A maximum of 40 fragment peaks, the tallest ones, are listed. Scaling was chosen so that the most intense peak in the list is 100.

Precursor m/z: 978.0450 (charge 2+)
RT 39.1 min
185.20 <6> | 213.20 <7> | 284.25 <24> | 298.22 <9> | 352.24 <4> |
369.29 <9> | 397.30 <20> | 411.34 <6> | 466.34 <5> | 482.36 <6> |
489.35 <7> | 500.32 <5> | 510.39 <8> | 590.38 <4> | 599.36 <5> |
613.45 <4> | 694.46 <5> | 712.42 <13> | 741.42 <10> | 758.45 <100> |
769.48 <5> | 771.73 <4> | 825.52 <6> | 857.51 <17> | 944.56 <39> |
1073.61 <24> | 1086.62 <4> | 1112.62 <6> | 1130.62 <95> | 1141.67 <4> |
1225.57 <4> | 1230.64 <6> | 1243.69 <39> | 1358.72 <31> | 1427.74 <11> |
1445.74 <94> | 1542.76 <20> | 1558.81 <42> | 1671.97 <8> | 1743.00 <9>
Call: VIALLSDLGESVPATSINR
Certainty: confident
Mods: none
Calculated monoisotopic mass: 1954.0735 Da
Share of listed intensity explained: 89%
Bond coverage: 13 of 18
Neutral mass: 1954.075 Da
Fragment assignments:
185.20 <6> a2 | 213.20 <7> b2 | 284.25 <24> b3 | 298.22 <9> n/a | 352.24 <4> n/a |
369.29 <9> a4 | 397.30 <20> b4 | 411.34 <6> n/a | 466.34 <5> n/a | 482.36 <6> a5 |
489.35 <7> y4 | 500.32 <5> n/a | 510.39 <8> b5 | 590.38 <4> y5 | 599.36 <5> n/a |
613.45 <4> y12-18(2+) | 694.46 <5> b7-18 | 712.42 <13> b7 | 741.42 <10> y7-17 | 758.45 <100> y7 |
769.48 <5> n/a | 771.73 <4> n/a | 825.52 <6> b8 | 857.51 <17> y8 | 944.56 <39> y9 |
1073.61 <24> y10 | 1086.62 <4> n/a | 1112.62 <6> y11-18 | 1130.62 <95> y11 | 1141.67 <4> n/a |
1225.57 <4> y12-18 | 1230.64 <6> n/a | 1243.69 <39> y12 | 1358.72 <31> y13 | 1427.74 <11> y14-18 |
1445.74 <94> y14 | 1542.76 <20> n/a | 1558.81 <42> y15 | 1671.97 <8> y16 | 1743.00 <9> y17

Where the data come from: Digest: trypsin. The mass spectrometer was Orbitrap Fusion Lumos. Expect fragment mass errors of up to 0.5 m/z.